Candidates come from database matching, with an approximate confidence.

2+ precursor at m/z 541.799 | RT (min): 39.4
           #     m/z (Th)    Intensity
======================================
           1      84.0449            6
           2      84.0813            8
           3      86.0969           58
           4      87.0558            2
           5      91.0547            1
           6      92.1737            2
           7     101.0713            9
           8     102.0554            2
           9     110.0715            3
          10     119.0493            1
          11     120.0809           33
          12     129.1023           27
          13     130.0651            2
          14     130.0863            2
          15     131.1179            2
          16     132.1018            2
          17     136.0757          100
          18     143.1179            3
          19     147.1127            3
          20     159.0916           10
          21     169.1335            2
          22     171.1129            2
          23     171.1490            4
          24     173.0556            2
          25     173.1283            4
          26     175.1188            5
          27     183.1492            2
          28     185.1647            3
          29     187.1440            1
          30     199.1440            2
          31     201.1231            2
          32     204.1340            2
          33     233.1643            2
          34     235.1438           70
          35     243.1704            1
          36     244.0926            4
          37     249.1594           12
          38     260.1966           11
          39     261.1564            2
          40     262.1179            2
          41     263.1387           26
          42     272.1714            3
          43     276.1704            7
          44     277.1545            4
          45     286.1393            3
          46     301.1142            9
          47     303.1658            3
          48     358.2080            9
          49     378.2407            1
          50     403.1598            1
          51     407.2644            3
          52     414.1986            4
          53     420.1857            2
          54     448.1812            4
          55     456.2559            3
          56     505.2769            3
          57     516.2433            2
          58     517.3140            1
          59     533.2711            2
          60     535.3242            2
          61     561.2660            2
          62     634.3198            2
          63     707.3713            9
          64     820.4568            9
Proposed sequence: VYLGDQFKL
Conf.: 99%
Modified residues: none; Elemental formula: C52H79N11O14; Explained intensity: 78%; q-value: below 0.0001; Source protein: Lipopolysaccharide export system ATP-binding protein LptB (VSAL_I0499, B6EMA3); Position in protein: 233-241; Neutral mass: 1081.583 Da; Stretches of unproven order: V1-Y2, G4-D5
Assigned peaks: [(136.0757, "imm(Y)"), (235.1438, "a2+"), (86.0969, "imm(L/I)"), (120.0809, "imm(F)"), (263.1387, "b2+"), (249.1594, "internal YL-CO"), (260.1966, "y2+"), (358.2080, "b3-H2O+"), (101.0713, "imm(Q)"), (301.1142, "internal GDQ"), (707.3713, "y6+"), (820.4568, "y7+"), (84.0813, "imm(K-NH3)"), (276.1704, "internal FK"), (84.0449, "imm(Q-NH3)"), (244.0926, "internal DQ"), (277.1545, "internal YL"), (414.1986, "internal LGDQ"), (448.1812, "internal GDQF"), (407.2644, "y3+"), (286.1393, "internal LGD"), (143.1179, "internal LG-CO"), (171.1129, "internal LG"), (173.0556, "internal GD"), (132.1018, "y1+"), (535.3242, "y4+"), (517.3140, "y4-H2O+"), (243.1704, "y2-NH3+")]

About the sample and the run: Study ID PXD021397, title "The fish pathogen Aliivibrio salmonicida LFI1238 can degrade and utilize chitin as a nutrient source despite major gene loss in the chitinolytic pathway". Material from Aliivibrio salmonicida LFI1238 was analysed. Conditions of this sample: strain: LFI1238; medium: minimal medium with 1% beta-chitin as sole carbon source; time: mid-exponential phase. Proteins were proteolysed with trypsin. Mass spectrometer: Q Exactive. Fragmentation method: HCD.